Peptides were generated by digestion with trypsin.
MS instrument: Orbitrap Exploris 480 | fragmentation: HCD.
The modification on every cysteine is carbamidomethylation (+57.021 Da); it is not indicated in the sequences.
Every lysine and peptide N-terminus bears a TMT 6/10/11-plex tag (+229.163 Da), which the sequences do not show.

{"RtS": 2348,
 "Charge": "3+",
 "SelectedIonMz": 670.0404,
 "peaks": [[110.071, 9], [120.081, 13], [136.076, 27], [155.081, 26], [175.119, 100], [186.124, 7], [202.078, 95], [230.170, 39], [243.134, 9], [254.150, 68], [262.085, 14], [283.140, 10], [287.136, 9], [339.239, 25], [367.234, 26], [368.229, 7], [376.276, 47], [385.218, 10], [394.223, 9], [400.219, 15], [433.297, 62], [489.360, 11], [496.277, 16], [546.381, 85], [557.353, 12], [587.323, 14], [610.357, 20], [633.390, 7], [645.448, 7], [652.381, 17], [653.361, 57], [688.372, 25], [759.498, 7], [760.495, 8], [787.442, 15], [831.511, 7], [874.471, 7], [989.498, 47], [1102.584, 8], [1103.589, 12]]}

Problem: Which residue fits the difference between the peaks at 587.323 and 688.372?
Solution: It works out to 101.049, which fits threonine (T) (residue mass 101.048).

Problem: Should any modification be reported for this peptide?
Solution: Yes. On the peptide: oxidation on M9.

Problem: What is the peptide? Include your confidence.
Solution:
1) DIETVSDLM(ox)NVIGK (confidence 0.99)

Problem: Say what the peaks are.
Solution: y1 +K 376.28, y2 +G 433.30, y3 +I 546.38, y4 +V 645.45, y5 +N 759.50, b3 +DIE 587.32, b4 +T 688.37, b5 +V 787.44, b6 +S 874.47, b7 +D 989.50, b8 +L 1102.58, cleaved tag 230.17

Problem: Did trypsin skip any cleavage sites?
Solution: No missed cleavages.

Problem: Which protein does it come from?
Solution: Acyl carrier protein (EU348_17390, A0A411DR65, Chryseobacterium indologenes), residues 59 to 72.

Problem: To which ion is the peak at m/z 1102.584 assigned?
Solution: m/z 1102.584 = b8; the first 8 residues (DIETVSDL), charge 1+.

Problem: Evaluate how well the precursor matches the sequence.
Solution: The calculated value is m/z 670.0394, and the resulting error is +1.5 ppm.